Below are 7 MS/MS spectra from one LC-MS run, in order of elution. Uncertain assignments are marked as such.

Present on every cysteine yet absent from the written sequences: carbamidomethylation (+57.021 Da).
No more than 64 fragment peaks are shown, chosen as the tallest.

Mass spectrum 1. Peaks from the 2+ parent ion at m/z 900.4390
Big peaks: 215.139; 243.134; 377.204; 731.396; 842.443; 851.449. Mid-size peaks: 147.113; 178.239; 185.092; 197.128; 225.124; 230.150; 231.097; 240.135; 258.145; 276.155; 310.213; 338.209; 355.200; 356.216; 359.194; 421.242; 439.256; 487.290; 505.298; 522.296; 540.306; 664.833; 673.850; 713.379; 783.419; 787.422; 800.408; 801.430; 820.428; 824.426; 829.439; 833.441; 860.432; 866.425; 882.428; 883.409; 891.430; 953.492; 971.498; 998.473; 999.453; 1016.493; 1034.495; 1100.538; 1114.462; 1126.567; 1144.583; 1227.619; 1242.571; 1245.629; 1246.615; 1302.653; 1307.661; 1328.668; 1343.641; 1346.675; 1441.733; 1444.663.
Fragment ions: y(1) +K at 147.113 | y(2) +E at 276.155 | y(3) +T at 377.204 | y(4) +K at 505.298 | y(6) +PE at 731.396 | y(8) +TS(ph) at 999.453 | y(9) +D at 1114.462 | y(10) +K at 1242.571 | y(12) +TT at 1444.663 | b(2) +EL at 243.134 | b(3) +I at 356.216 | b(7) at 801.430 | y(2)-H2O at 258.145 | y(3)-H2O at 359.194 | y(4)-H2O at 487.290 | y(6)-H2O at 713.379 | y(7)-H3PO4 at 800.408 | y(9)-H3PO4 at 1016.493 | y(10)-H3PO4 at 1144.583 | y(11)-H3PO4 at 1245.629 | y(12)-H3PO4 at 1346.675 | y(12)-H3PO4++ at 673.850 | b(2)-H2O at 225.124 | b(3)-H2O at 338.209 | b(4)-H2O at 439.256 | b(5)-H2O at 540.306 | b(7)-H2O at 783.419 | b(9)-H3PO4 at 971.498 | a(2) at 215.139 | p-H3PO4++ at 851.449 | p-H2O++ at 891.430 | int TK at 230.150 | int TE at 231.097 | int PEK at 355.200
First choice: ELITTKDTS(ph)PEKTEK (confidence 98%)
Elemental formula: C73H127N18O32P | Error: +1.8 ppm | Intensity explained: 65% | Bonds covered: 10 of 14 | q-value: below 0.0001 | From protein: Microtubule-associated protein 2 (Map2, P20357) | Residues: 1005-1019 | Observed mass: 1798.863 Da | Order taken from the database: E1-L2, T8-S9, P10-E11

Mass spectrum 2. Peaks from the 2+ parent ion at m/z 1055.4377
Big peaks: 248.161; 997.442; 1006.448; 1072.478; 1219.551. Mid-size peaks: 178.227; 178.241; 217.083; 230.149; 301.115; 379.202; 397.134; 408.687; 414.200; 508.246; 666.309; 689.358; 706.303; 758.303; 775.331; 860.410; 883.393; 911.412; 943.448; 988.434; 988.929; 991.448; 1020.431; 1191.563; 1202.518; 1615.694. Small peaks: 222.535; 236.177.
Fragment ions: y(2) +TK at 248.161 | y(3) +M at 379.202 | y(4) +E at 508.246 | b(3) +GDQ at 301.115 | b(4) +L at 414.200 | b(8) at 943.448 | b(9) +E at 1072.478 | b(10) +F at 1219.551 | y(2)-H2O at 230.149 | y(6)-H3PO4 at 706.303 | b(10)-NH3 at 1202.518 | a(10) at 1191.563 | p-H3PO4++ at 1006.448
First choice: GDQLMNRQEFSS(ph)EEMTK (confidence 75%) or GDQLMNRQEFS(ph)SEEMTK (confidence 20%)
Observed mass: 2108.861 Da

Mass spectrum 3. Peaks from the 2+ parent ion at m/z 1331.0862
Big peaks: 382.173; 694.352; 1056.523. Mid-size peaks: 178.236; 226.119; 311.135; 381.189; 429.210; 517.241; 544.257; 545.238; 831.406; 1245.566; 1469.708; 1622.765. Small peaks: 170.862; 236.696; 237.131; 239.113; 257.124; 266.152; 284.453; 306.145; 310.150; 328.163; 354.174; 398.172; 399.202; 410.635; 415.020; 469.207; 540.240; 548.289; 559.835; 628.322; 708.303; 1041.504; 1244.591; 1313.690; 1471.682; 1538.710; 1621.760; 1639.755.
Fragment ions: y(4) at 429.210 | y(7) +PPA at 694.352 | y(8) +H at 831.406 | y(10) +PQ at 1056.523 | y(12) +GM at 1244.591 | y(14) +PQ at 1469.708 | b(2) +QQ at 257.124 | b(3) +A at 328.163 | b(4) +A at 399.202 | y(15)-H3PO4 at 1538.710 | y(16)-H3PO4 at 1639.755 | b(2)-H2O at 239.113 | b(3)-H2O at 310.150 | b(3)-NH3 at 311.135 | b(4)-H2O at 381.189 | b(4)-NH3 at 382.173 | b(5)-H2O at 544.257 | b(5)-NH3 at 545.238 | b(6)-NH3 at 708.303 | int PQ at 226.119 | int PPA at 266.152 | int AAY at 306.145 | int AYY at 398.172 | int AAYY at 469.207 | int PQHPPA at 628.322
First choice: QQAAYYAQTS(ph)PQGMPQHPPAPQGQ (confidence 85%) or none of these (confidence 15%)
Elemental formula: C112H166N33O39PS | Error: +3.7 ppm | Intensity explained: 78% | Bonds covered: 9 of 23 | From protein: Far upstream element-binding protein 1 (Fubp1, A0A0G2JGW9) | Residues: 620-643 | Observed mass: 2660.158 Da | Order taken from the database: Y5-S10, P11-Q12, G13-M14, P15-Q16, P18-A20, P21-Q24

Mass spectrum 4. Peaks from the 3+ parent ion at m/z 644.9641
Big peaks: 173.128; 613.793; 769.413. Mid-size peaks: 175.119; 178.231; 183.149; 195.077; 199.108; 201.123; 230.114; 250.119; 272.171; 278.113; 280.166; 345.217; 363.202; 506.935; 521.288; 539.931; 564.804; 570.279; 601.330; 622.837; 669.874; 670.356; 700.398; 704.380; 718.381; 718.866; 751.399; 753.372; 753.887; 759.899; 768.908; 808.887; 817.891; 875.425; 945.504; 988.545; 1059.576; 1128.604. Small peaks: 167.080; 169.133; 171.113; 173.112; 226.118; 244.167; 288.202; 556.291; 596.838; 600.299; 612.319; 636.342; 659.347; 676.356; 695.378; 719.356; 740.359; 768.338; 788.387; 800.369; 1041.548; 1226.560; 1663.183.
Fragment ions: y(1) +R at 175.119 | y(2) +I at 288.202 | y(5) +PES at 601.330 | y(6) +S(ph) at 768.338 | y(10)++ at 570.279 | y(11) +S at 1226.560 | y(11)++ at 613.793 | y(13)++ +PL at 718.866 | b(2) +SL at 201.123 | y(6)-H3PO4 at 670.356 | y(7)-H3PO4 at 769.413 | y(10)-H3PO4++ at 521.288 | y(11)-H3PO4 at 1128.604 | y(11)-H3PO4++ at 564.804 | y(13)-H3PO4++ at 669.874 | y(14)-H3PO4++ at 753.372 | y(15)-H3PO4++ at 817.891 | a(2) at 173.128
First choice: SLES(ph)PLSSGKVS(ph)PESIR (confidence 99%)
Elemental formula: C75H131N21O34P2 | Error: +3.2 ppm | Intensity explained: 48% | Bonds covered: 8 of 16 | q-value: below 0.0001 | From protein: Protein turtle homolog B (Igsf9b, E9PZ19) | Residues: 772-788 | Observed mass: 1931.870 Da | Order taken from the database: S1-L2, E3-S4, P5-L6, S8-V11, P13-S15

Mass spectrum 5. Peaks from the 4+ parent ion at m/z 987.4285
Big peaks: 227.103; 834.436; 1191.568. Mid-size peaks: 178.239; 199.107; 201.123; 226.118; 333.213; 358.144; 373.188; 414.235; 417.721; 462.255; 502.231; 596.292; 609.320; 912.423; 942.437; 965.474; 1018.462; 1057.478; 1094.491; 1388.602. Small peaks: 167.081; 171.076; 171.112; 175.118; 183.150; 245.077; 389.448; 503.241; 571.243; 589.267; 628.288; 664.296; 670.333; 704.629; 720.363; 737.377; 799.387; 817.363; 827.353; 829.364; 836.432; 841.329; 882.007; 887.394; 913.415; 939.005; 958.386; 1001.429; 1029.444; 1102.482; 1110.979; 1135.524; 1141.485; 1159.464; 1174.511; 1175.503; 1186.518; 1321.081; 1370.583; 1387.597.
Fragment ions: y(3) +SVK at 333.213 | y(4) +E at 462.255 | y(5) +F at 609.320 | y(6) +Q at 737.377 | y(7) +P at 834.436 | y(7)++ at 417.721 | y(8) +M at 965.474 | y(10) +PE at 1191.568 | y(10)++ at 596.292 | y(16)++ at 912.423 | y(18)++ +PD at 1018.462 | y(20)++ +DS(ph) at 1159.464 | b(4) at 414.235 | b(10) at 1057.478 | b(11) +E at 1186.518 | b(14) +SGG at 1387.597 | y(6)-NH3 at 720.363 | b(4)-NH3++ at 199.107 | a(2) at 201.123 | int GL at 171.112 | int PQ at 226.118 | int PE at 227.103 | int ED at 245.077 | int PEM at 358.144 | int PQF at 373.188 | int PQFE at 502.231 | b(14) isotope at 1388.602
First choice: DLKGPSSQEDESGGLEDS(ph)PDRGACSTPEMPQFESVK (confidence 85%) or none of these (confidence 15%)
Elemental formula: C158H249N44O68PS2 | Error: +7.4 ppm | Intensity explained: 68% | Bonds covered: 14 of 35 | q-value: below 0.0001 | From protein: Band 4.1-like protein 1 (Epb41l1, Q9Z2H5) | Residues: 660-695 | Observed mass: 3945.685 Da | Order taken from the database: D1-G4, P5-D10, S12-G14, L15-E16, D17-S18, P19-D20, R21-T26, P27-E28, S34-K36

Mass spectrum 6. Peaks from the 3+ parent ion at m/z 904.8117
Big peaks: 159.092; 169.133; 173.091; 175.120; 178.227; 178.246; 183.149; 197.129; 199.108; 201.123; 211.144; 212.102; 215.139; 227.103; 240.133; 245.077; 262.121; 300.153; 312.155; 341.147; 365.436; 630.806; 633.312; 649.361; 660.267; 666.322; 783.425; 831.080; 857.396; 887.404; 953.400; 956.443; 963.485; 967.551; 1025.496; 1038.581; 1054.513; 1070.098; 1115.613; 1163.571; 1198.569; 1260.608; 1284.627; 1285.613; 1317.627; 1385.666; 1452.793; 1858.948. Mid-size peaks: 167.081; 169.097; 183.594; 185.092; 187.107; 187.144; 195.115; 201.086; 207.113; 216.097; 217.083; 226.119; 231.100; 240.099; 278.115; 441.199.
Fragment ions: y(5) at 666.322 | y(10) at 1163.571 | y(11) +P at 1260.608 | y(11)++ at 630.806 | y(12) +G at 1317.627 | y(17) at 1858.948 | b(7) at 783.425 | b(9) +AL at 967.551 | b(10) +A at 1038.581 | b(14) at 1452.793 | int PLDD at 441.199
First choice: KPLDDTLALAPLFGPPLESAFDEQK (confidence 90%)
Elemental formula: C125H194N28O39 | Error: +2.8 ppm | Intensity explained: 22% | Bonds covered: 8 of 24 | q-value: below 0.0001 | From protein: SH3-containing GRB2-like protein 3-interacting protein 1 (Sgip1, Q8VD37) | Residues: 189-213 | Observed mass: 2711.413 Da | Order taken from the database: K1-L7, P11-F13, P16-A20, F21-K25

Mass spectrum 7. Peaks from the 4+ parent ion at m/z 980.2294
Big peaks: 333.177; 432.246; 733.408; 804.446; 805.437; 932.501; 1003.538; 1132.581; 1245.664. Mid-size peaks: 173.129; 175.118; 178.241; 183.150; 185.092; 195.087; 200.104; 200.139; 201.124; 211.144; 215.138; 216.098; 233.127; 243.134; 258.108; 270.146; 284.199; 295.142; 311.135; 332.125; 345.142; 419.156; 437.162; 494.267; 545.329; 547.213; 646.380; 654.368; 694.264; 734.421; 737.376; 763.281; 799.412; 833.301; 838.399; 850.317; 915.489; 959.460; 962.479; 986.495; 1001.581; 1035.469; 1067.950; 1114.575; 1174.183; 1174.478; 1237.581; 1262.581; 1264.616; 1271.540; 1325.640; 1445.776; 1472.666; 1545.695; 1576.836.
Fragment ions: y(3) +GEK at 333.177 | y(4) +V at 432.246 | y(5) +L at 545.329 | y(6) +T at 646.380 | y(7) +S at 733.408 | y(8) +A at 804.446 | y(9) +Q at 932.501 | y(10) +A at 1003.538 | y(11) +E at 1132.581 | y(12) +L at 1245.664 | y(14) +SI at 1445.776 | b(4) at 437.162 | b(6) +QE at 694.264 | y(9)-NH3 at 915.489 | y(11)-H2O at 1114.575 | b(3)-H2O at 332.125 | b(4)-H2O at 419.156 | b(5)-H2O at 547.213 | b(7)-H2O at 763.281 | b(8)-H2O at 850.317 | b(24)-H2O++ at 1271.540 | int TV-CO at 173.129 | int SP at 185.092 | int AQ at 200.104 | int AK at 200.139 | int TV at 201.124 | int TL at 215.138 | int SQ at 216.098 | int LE at 243.134 | int QE at 258.108 | int SQE at 345.142
First choice: DSFSQESSPSS(ph)PSDLAKLESTVLSILEAQASTLVGEK (confidence 35%) or DSFSQESS(ph)PSSPSDLAKLESTVLSILEAQASTLVGEK (confidence 25%) or DSFSQESSPSSPS(ph)DLAKLESTVLSILEAQASTLVGEK (confidence 5%) or DSFSQESSPS(ph)SPSDLAKLESTVLSILEAQASTLVGEK (confidence 5%) or none of these (confidence 30%)
Observed mass: 3916.888 Da

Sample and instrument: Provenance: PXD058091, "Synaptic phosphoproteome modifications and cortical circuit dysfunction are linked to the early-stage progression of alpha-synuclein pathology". Sample origin: Mus musculus. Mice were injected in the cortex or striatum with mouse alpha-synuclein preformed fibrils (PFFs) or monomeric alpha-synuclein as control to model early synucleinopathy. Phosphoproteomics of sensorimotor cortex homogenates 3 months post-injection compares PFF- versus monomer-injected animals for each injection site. The sample: strain: C57; material: sensorimotor cortex homogenate; treatment: monomeric alpha-synuclein (control); time: 3 months post-injection; extract: phosphopeptide enrichment (PolyMAC). Protein cleavage by trypsin. Fragmentation by HCD; spectra measured on Orbitrap Fusion Lumos.